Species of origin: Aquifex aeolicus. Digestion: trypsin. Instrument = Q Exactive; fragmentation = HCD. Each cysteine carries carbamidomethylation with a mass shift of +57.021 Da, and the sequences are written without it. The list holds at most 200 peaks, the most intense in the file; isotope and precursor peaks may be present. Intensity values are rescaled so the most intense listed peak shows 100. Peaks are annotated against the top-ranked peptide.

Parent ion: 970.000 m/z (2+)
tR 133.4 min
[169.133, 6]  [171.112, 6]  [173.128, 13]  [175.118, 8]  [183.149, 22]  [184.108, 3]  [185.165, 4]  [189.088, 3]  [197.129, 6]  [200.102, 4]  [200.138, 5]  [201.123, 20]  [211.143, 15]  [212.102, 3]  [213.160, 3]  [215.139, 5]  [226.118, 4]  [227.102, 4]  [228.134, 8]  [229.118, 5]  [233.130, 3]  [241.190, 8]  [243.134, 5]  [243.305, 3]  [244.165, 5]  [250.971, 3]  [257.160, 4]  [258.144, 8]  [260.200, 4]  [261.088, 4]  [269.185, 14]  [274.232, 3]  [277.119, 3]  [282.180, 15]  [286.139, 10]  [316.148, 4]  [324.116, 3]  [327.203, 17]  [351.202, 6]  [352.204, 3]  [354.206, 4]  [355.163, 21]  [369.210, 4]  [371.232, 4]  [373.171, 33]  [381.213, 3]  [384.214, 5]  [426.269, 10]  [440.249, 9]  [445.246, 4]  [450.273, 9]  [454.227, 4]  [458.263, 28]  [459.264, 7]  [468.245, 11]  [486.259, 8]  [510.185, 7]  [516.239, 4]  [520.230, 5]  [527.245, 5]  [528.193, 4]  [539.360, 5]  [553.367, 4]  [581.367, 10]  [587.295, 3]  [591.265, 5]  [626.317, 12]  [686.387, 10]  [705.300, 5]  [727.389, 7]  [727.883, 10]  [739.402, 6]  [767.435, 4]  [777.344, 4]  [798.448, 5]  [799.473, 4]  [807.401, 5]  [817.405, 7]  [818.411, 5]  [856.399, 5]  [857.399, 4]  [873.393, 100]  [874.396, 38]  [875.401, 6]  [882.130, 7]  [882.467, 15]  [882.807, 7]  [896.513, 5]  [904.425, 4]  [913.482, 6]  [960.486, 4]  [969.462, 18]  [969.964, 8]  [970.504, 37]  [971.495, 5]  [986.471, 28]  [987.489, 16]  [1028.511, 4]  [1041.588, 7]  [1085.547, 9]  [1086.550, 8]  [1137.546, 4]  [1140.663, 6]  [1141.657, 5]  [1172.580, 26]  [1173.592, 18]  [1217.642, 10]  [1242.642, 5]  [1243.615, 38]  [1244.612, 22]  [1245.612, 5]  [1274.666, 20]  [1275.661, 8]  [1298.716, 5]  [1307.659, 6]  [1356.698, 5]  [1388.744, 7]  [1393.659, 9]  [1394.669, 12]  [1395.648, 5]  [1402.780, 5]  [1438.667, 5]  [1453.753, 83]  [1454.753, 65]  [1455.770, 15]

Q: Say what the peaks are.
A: 171.112 internal-GL, 173.128 a2, 183.149 internal-LP-CO, 185.165 internal-VL-CO, 201.123 b2, 211.143 internal-LP, 213.160 internal-VL, 229.118 internal-LD, 258.144 internal-ASV, 282.180 internal-PIA, 286.139 internal-LDG, 316.148 b3, 355.163 b4-H2O, 371.232 internal-IASV, 373.171 b4, 458.263 a5, 459.264 a5 isotope, 468.245 b5-H2O, 486.259 b5, 520.230 y4, 581.367 internal-PIASVL, 591.265 y5, 705.300 y6, 727.389 y14++, 767.435 b8, 873.393 y8, 874.396 y8 isotope, 875.401 y8 2nd isotope, 986.471 y9, 1085.547 y10, 1086.550 y10 isotope, 1172.580 y11, 1173.592 y11 isotope, 1243.615 y12, 1244.612 y12 isotope, 1245.612 y12 2nd isotope, 1356.698 y13, 1402.780 b15-NH3, 1453.753 y14, 1454.753 y14 isotope

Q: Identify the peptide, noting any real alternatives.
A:
#1 SLDGLPIASVLPANAEEDK [firm]